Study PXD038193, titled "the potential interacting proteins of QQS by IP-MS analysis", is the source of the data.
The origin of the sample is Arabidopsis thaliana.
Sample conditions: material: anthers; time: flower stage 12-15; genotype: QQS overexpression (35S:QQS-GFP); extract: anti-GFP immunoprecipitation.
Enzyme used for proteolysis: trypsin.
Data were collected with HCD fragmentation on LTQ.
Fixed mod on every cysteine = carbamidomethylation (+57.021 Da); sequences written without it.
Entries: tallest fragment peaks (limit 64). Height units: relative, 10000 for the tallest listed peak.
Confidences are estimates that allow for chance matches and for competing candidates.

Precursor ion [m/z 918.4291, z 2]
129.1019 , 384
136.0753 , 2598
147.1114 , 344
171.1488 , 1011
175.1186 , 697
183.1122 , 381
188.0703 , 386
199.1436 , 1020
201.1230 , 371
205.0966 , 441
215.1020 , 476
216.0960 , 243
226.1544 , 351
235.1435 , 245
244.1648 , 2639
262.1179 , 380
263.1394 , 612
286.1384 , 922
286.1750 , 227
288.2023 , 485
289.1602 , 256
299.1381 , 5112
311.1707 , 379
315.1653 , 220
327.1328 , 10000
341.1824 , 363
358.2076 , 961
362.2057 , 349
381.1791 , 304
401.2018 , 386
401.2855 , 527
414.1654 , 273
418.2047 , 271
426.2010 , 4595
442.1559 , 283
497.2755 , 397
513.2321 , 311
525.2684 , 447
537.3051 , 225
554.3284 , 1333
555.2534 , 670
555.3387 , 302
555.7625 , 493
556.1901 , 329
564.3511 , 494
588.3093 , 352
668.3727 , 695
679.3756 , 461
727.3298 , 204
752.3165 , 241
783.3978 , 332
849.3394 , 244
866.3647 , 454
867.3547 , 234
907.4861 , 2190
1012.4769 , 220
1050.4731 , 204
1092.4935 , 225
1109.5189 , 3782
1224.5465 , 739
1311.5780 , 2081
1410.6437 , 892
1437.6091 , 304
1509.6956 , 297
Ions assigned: 147.1114 is y1 +K, 244.1648 is y2 +P, 358.2076 is y3 +N, 554.3284 is y5 +PV, 668.3727 is y6 +N, 783.3978 is y7 +D, 1109.5189 is y10 +PND, 1224.5465 is y11 +D, 1311.5780 is y12 +S, 1410.6437 is y13 +V, 327.1328 is b2 +YY, 426.2010 is b3 +V, 525.2684 is b4 +V, 727.3298 is b6 +SD, 129.1019 is y1-H2O, 226.1544 is y2-H2O, 341.1824 is y3-NH3, 537.3051 is y5-NH3, 1092.4935 is y10-NH3, 299.1381 is a2, 497.2755 is a4, 171.1488 is int(VV-CO), 199.1436 is int(VV), 235.1435 is int(YV-CO), 263.1394 is int(YV), 286.1750 is int(VVS), 311.1707 is int(NPV), 362.2057 is int(YVV), 401.2018 is int(VVSD), 442.1559 is int(DPND), 136.0753 is Y immonium
Plausible peptides: {"YYVVSDPNDDNPVNPK": "firm, 99%"}
Chemical formula: C81H118N20O29; Bond coverage: 11 of 15; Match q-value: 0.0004; Residues the ladder does not order: P7-D9, P12-V13